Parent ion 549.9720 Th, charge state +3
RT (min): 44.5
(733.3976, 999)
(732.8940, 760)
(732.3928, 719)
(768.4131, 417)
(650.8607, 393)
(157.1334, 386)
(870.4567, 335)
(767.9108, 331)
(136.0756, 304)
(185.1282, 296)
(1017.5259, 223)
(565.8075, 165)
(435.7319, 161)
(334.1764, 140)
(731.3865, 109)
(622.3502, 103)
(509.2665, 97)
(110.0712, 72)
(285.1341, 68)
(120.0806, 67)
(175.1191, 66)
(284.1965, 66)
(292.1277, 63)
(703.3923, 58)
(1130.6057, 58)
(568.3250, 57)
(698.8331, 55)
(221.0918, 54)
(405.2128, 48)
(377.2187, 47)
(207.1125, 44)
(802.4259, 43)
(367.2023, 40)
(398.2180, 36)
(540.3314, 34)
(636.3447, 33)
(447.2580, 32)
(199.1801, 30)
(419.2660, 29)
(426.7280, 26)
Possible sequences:
* IAYGLLFHPNAYLR (prob. 99%)
Formula: C80H118N20O18; Error: +0.5 ppm; Share of listed intensity explained: 93%; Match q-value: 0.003; Neutral mass: 1646.894 Da; Order not fixed by the main ion series: N10-L13
Peak annotations: 110.0712 (immonium H) | 120.0806 (immonium F) | 136.0756 (immonium Y) | 157.1334 (a2) | 175.1191 (y1) | 185.1282 (b2) | 221.0918 (internal YG) | 284.1965 (internal GLL) | 285.1341 (internal FH) | 292.1277 (internal AYG) | 334.1764 (internal YGL) | 367.2023 (y6++) | 377.2187 (a4) | 398.2180 (internal LFH) | 405.2128 (b4) | 435.7319 (y7++) | 447.2580 (internal YGLL) | 509.2665 (y8++) | 565.8075 (y9++) | 622.3502 (y10++) | 636.3447 (y5) | 650.8607 (y11++) | 732.3928 (y12++) | 732.8940 (y12++ isotope) | 733.3976 (y6) | 767.9108 (y13++) | 768.4131 (y13++ isotope) | 870.4567 (y7) | 1017.5259 (y8) | 1130.6057 (y9)

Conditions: Experimental condition: run type: standard; material: synthetic tryptic peptide pool. Measured on Orbitrap Fusion ETD (HCD). These are synthetic peptides, not a digest.